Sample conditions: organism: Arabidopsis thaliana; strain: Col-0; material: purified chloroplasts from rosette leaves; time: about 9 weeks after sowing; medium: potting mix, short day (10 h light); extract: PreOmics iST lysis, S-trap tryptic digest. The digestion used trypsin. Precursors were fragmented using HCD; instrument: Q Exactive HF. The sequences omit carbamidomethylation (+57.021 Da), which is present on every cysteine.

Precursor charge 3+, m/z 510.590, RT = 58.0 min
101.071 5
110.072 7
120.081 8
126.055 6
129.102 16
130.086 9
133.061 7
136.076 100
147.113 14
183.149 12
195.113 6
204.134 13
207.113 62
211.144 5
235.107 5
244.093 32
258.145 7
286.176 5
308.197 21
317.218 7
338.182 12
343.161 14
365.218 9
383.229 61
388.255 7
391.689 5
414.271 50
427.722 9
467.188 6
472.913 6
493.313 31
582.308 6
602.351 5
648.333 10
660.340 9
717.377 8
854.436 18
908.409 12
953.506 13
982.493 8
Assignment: AYDQVVHDVDLQK
Match confidence: almost certain
Intensity explained: 55% | Bonds covered: 7 of 12 | Residues the ladder does not order: A1-Y2, D3-V5, V9-D10, L11-Q12
Fragment ions: 147.113 y1, 388.255 y3, 602.351 y5, 717.377 y6, 854.436 y7, 427.722 y7^2, 953.506 y8, 648.333 y11^2, 235.107 b2, 129.102 y1-H2O, 130.086 y1-NH3, 258.145 y2-NH3, 582.308 y10-NH3^2, 207.113 a2, 244.093 int. DQ, 343.161 int. DQV, 467.188 int. HDVD, 101.071 Q immonium, 110.072 H immonium, 136.076 Y immonium